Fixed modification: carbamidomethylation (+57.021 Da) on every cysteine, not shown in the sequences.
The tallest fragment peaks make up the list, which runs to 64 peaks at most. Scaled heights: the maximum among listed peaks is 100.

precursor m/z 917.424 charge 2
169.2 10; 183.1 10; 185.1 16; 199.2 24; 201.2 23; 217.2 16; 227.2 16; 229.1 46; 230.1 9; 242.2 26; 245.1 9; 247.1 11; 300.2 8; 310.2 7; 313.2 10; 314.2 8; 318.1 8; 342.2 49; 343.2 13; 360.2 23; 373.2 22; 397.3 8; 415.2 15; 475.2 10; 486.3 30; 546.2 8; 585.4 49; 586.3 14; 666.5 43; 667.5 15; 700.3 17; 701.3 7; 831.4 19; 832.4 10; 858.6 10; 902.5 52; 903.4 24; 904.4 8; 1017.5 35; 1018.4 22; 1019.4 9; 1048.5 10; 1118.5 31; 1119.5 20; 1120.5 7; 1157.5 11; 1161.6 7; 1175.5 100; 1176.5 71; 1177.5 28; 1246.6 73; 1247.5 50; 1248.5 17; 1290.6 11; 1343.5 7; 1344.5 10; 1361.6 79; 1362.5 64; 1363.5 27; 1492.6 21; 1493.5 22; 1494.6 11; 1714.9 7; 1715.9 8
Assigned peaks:
y1+ 185.1
y2+ 242.2
y3+ 373.2
y4+ 486.3
y5+ 585.4
y6+ 700.3
y7+ 831.4
y8+ 902.5
y9+ 1017.5
y10+ 1118.5
y11+ 1175.5
y12+ 1246.6
y13+ 1361.6
y14+ 1492.6
b2+ 229.1
b3+ 342.2
y11-H2O+ 1157.5
y13-H2O+ 1343.5
y13-NH3+ 1344.5
a2+ 201.2
y5+ isotope 586.3
y6+ isotope 701.3
y7+ isotope 832.4
y8+ isotope 903.4
y9+ isotope 1018.4
y10+ isotope 1119.5
y11+ isotope 1176.5
y12+ isotope 1247.5
y13+ isotope 1362.5
y14+ isotope 1493.5
Candidate peptides:
1. LDLMDAGTDAMDVLMGR(+10.01), very high, 99%
Modifications: a heavy SILAC label on R17
Molecular formula: C68[13C]6H126N16[15N]4O27S3
Calculated mass: 1832.8346 Da
Intensity explained: 70%
Bonds covered: 15 of 16
Observed mass: 1832.833 Da
Stretches of unproven order: L1-D2

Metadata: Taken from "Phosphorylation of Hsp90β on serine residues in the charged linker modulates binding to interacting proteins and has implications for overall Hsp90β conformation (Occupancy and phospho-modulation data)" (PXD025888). Material from Homo sapiens was analysed. What were the spectra measured on? Orbitrap Fusion. Fragment m/z values are accurate only to about 0.5.